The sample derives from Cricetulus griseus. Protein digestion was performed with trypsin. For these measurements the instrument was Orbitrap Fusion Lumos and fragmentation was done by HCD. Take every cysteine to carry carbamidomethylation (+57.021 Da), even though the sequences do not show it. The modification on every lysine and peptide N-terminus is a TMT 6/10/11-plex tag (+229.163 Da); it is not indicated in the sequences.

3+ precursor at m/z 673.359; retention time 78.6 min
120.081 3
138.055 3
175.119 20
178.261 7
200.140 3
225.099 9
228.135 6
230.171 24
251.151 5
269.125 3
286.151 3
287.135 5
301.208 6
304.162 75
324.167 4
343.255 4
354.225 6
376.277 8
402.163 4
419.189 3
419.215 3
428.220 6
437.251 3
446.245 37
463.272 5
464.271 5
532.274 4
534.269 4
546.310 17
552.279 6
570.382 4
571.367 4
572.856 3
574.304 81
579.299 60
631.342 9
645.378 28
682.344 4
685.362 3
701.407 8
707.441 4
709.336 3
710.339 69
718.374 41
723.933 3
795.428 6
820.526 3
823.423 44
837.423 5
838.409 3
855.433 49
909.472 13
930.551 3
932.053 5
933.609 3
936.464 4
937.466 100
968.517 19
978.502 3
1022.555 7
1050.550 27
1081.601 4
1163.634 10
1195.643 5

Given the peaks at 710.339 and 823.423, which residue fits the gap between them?
Taking the difference yields 113.084, in agreement with leucine or isoleucine (L/I), residue mass 113.084.

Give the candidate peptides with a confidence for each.
AYDMLNIIHSVIDER
Match confidence: 99%

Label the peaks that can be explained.
175.119 y1, 304.162 y2, 419.189 y3, 532.274 y4, 631.342 y5, 718.374 y6, 855.433 y7, 428.220 y7++, 968.517 y8, 1081.601 y9, 1195.643 y10, 301.208 b1, 464.271 b2, 579.299 b3, 710.339 b4, 823.423 b5, 937.466 b6, 1050.550 b7, 1163.634 b8, 286.151 y2-H2O, 287.135 y2-NH3, 402.163 y3-NH3, 837.423 y7-H2O, 838.409 y7-NH3, 419.215 y7-H2O++, 685.362 b10-H2O++, 682.344 a4, 795.428 a5, 909.472 a6, 1022.555 a7, 200.140 int(LN-CO), 225.099 int(HS), 228.135 int(LN), 251.151 int(IH), 324.167 int(HSV), 437.251 int(IHSV), 230.171 tag ion

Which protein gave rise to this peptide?
Propionyl-CoA carboxylase beta chain, mitochondrial (Pccb, A0A8C2LTG5), residues 313 to 327 (not unique: other genes encoding it, 1).

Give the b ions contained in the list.
b1, b2, b3, b4, b5, b6, b7 and b8.

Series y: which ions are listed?
y1, y2, y3, y4, y5, y6, y7, y8, y9 and y10.